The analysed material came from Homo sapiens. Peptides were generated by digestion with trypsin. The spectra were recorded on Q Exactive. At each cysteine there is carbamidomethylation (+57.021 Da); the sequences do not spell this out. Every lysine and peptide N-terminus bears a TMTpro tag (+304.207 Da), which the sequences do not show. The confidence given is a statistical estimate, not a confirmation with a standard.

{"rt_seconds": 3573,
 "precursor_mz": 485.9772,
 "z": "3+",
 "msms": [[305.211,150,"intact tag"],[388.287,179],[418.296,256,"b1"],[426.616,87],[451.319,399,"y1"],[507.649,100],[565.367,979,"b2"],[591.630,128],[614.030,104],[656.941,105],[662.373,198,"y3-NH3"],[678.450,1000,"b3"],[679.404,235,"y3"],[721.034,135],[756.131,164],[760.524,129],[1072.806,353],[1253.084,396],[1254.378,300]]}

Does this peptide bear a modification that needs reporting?
Negative.

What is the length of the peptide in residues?
The peptide is 7 residues long.

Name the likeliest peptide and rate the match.
LFLVNNK
Certainty: strong, 95%

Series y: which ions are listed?
y1 and y3.